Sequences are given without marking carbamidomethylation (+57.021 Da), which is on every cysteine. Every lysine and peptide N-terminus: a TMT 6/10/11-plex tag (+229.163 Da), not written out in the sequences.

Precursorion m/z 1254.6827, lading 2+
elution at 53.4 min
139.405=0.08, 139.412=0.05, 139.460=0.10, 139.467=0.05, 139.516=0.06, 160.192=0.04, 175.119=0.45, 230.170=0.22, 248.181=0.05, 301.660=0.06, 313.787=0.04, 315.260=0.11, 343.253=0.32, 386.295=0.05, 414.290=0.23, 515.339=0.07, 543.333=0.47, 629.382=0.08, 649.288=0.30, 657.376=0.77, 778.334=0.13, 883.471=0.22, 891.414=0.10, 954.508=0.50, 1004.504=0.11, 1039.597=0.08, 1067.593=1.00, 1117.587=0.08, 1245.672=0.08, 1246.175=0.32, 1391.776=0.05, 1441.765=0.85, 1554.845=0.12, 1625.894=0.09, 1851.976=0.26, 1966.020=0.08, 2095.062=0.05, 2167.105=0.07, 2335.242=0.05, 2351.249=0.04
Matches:
1) LAENPEAIPQVILLEGGSASDR 0.99
Modified residues: only the fixed ones
Formula: C106[13C]4H183N28[15N]O37
Precursor error: +3.0 ppm
Share of listed intensity explained: 91%
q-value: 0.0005
Measured neutral mass: 2507.351 Da
Peak labels: 175.119: y1; 230.170: intact tag; 315.260: a1; 343.253: b1; 386.295: a2; 414.290: b2; 515.339: a3; 543.333: b3; 629.382: a4; 649.288: y7; 657.376: b4; 778.334: y8; 883.471: b6; 891.414: y9; 954.508: b7; 1004.504: y10; 1039.597: a8; 1067.593: b8; 1117.587: y11; 1245.672: precursor-H2O²⁺; 1246.175: precursor-NH3²⁺; 1391.776: b11; 1441.765: y14; 1554.845: y15; 1625.894: y16; 1851.976: y18; 1966.020: y19; 2095.062: y20

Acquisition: The biological source of the sample is Oceanidesulfovibrio marinus. The sample was digested using trypsin. Mass spectrometer Q Exactive Plus, fragmentation HCD.